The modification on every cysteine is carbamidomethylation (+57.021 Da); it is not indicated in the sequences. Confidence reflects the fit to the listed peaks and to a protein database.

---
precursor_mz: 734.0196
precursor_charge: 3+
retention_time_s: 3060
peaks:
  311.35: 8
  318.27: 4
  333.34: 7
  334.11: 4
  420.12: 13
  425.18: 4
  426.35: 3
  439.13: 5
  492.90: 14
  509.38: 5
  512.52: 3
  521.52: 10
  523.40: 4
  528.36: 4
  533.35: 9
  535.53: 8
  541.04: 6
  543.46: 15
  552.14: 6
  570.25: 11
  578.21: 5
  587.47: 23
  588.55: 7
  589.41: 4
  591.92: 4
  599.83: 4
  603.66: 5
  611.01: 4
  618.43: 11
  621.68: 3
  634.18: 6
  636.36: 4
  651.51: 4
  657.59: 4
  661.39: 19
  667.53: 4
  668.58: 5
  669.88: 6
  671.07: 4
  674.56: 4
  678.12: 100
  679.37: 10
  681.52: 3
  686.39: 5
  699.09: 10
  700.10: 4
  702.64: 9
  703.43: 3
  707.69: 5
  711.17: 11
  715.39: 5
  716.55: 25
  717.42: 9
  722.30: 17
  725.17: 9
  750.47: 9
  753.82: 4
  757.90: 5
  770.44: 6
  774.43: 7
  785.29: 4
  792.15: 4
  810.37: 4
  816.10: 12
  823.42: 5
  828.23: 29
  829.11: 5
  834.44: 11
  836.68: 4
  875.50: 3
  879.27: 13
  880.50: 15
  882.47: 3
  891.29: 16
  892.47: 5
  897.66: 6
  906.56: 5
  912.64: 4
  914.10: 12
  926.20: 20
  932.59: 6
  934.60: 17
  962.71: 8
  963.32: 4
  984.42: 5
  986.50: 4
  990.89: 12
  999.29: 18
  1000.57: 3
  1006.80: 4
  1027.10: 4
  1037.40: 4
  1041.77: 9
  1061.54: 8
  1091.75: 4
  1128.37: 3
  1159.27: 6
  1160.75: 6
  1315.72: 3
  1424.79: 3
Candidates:
* TTFGYEEW[+15.9949]EGPLIQISGEK (prob. 0.75)
Measured neutral mass: 2199.037 Da
Identified fragments: y4 = 420.12, y9++ = 492.90, y10++ = 521.52, y5 = 533.35, b5-H2O = 552.14, b5 = 570.25, y6 = 661.39, y12-H2O++ or y12-NH3++ = 678.12, b6 = 699.09, b6 iso1 = 700.10, y7 = 774.43, y14++ = 816.10, b7 = 828.23, b7 iso1 = 829.11, b14++ = 834.44, b15++ = 891.29, y16++ = 926.20, b16++ = 934.60, b17++ = 962.71, y9 = 984.42, y17++ = 999.29, b9 = 1159.27

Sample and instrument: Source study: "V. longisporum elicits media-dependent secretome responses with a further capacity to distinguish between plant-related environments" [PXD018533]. Sample source (organism): Verticillium longisporum. Experimental condition: strain: Vl43; material: culture supernatant (exoproteome); medium: simulated xylem medium; time: 4 days in test medium after 4 days pre-culture. Digestion enzyme: trypsin. The mass spectrometer used was LTQ Orbitrap Velos, with CID as the fragmentation method. Fragment m/z values are accurate only to about 0.5.